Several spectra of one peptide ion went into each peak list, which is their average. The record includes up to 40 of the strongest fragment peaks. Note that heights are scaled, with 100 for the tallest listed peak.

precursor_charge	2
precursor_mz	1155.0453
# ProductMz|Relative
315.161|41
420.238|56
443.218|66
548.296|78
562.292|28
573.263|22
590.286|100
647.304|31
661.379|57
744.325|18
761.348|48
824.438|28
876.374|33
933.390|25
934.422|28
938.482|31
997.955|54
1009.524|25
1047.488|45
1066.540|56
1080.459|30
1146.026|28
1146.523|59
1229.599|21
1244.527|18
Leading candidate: SQVQFGNN[Deamidated]GFYGANYIQSVSK
How sure: 0.95
Alternative assignments: SQVQFGN[Deamidated]NGFYGANYIQSVSK (prob. 0.05)
Modified residues: deamidation on N8
Formula: C103H149N27O34
Intensity explained: 95%
Backbone bonds with an ion: 16 of 20
Order not fixed by the main ion series: S1-Q2, S18-K21
Marked peaks (first sequence): b3 (315.161); y4 (420.238); b4 (443.218); y5 (548.296); a5 (562.292); b5-NH3 (573.263); b5 (590.286); b6 (647.304); y6 (661.379); b7-NH3 (744.325); b7 (761.348); y7 (824.438); b8 (876.374); b9 (933.390); y8 (938.482); y18^2 (997.955); y9 (1009.524); y19^2 (1047.488); y10 (1066.540); b10 (1080.459); precursor-H2O^2 (1146.026); precursor-NH3^2 (1146.523); y11 (1229.599)

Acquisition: Organism of origin: Zea mays. Precursor fragmentation: CID.